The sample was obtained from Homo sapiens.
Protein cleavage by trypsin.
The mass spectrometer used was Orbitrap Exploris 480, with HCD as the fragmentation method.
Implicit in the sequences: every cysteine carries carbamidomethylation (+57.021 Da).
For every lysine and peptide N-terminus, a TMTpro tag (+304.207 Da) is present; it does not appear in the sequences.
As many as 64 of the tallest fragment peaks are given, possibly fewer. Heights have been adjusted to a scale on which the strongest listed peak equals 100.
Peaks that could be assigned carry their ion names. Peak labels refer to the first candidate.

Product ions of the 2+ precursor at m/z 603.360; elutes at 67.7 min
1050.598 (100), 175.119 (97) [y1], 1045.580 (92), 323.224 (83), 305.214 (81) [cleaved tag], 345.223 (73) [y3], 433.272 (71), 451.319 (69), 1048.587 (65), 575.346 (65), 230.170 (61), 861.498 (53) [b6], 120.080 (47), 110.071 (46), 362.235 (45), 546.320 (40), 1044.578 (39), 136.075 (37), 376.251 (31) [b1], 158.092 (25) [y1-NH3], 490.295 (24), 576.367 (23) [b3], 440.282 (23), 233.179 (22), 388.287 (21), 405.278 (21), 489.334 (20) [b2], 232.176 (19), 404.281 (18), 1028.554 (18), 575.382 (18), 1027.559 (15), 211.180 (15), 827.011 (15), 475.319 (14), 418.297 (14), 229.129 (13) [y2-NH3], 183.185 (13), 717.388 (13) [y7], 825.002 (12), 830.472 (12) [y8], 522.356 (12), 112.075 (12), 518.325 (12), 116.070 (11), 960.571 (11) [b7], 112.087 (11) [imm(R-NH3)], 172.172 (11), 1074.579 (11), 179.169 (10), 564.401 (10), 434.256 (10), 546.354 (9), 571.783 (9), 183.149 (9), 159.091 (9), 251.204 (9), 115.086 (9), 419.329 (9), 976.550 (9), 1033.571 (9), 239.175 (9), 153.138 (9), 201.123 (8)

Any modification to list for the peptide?
No, nothing to report.

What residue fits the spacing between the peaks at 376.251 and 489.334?
Gap of 113.083 observed, consistent with residue mass 113.084 for leucine or isoleucine (L/I).

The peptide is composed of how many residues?
Length: 9 residues.

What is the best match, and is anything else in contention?
#1 ALSLGDVAR - firm

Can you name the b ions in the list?
b1, b2, b3, b6 and b7.